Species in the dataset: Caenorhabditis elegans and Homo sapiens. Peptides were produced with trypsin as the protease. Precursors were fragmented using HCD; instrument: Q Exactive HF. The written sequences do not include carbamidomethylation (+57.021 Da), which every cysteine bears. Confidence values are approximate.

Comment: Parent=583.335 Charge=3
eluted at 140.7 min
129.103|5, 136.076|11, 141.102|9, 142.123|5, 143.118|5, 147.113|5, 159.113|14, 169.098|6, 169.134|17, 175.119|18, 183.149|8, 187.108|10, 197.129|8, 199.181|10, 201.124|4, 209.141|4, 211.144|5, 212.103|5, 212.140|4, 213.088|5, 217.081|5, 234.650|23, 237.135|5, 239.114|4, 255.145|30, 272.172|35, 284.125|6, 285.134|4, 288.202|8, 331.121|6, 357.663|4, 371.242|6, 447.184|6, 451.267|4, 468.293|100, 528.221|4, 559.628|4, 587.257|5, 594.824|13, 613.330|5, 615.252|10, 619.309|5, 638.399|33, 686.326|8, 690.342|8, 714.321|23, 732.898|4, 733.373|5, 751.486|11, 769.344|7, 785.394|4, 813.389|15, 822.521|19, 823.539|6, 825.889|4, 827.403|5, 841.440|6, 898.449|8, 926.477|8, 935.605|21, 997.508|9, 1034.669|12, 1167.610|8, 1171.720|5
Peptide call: VSENFHVIALGLPVPR
Estimated probability: 0.99
Modifications: none | Theoretical neutral mass: 1746.9781 Da | Intensity explained: 71% | Bonds covered: 11 of 15 | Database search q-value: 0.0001 | Source protein: VWFA domain-containing protein (vwa-8, Q19346) | Protein's organism: Caenorhabditis elegans | Residues the ladder does not order: V1-S2, E3-H6
Fragment ions: 175.12 = y1, 272.17 = y2, 371.24 = y3, 468.29 = y4, 234.65 = y4++, 638.40 = y6, 751.49 = y7, 822.52 = y8, 935.61 = y9, 1034.67 = y10, 187.11 = b2, 714.32 = b6, 357.66 = b6++, 813.39 = b7, 926.48 = b8, 997.51 = b9, 1167.61 = b11, 255.15 = y2-NH3, 451.27 = y4-NH3, 169.10 = b2-H2O, 159.11 = a2, 686.33 = a6, 785.39 = a7, 169.13 = int(PV-CO), 183.15 = int(LP-CO), 197.13 = int(PV), 209.14 = int(HV-CO), 211.14 = int(LP), 217.08 = int(SE), 237.14 = int(HV), 285.13 = int(FH), 528.22 = int(ENFH)